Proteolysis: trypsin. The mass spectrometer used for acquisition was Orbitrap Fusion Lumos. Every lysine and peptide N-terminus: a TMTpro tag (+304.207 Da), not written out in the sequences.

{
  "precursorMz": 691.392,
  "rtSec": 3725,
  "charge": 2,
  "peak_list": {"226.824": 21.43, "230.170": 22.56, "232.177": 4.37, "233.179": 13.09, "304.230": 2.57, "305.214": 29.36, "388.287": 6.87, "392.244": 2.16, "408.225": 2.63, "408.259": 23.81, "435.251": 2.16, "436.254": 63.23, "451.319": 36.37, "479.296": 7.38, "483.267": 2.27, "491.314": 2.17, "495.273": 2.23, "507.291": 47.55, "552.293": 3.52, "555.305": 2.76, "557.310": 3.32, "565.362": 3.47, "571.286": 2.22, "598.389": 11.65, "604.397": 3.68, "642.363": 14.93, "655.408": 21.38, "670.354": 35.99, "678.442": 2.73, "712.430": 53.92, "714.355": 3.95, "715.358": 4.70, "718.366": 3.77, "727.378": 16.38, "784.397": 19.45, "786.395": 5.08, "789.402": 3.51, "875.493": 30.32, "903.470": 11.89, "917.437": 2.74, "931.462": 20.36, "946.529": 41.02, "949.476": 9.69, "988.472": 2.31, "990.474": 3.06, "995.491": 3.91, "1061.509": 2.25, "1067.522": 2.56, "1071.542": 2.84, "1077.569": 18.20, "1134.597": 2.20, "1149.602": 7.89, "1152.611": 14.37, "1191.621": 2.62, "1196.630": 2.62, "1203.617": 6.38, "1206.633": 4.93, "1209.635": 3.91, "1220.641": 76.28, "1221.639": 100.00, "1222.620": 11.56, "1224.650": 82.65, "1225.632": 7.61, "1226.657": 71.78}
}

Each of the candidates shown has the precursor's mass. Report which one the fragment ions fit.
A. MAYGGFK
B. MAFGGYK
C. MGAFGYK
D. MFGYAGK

MAYGGFK, candidate A. Matched ions (b and y): 12 for A, 6 for B, 4 for C and 4 for D.

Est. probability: 99%
Ions assigned: 436.254 [b1], 712.430 [y4], 507.291 [b2], 946.529 [y6], 451.319 [y1], 670.354 [b3], 875.493 [y5], 305.214 [tag ion], 408.259 [a1], 655.408 [y3], 931.462 [b6], 784.397 [b5], 727.378 [b4], 642.363 [a3], 903.470 [a6], 598.389 [y2], 479.296 [a2]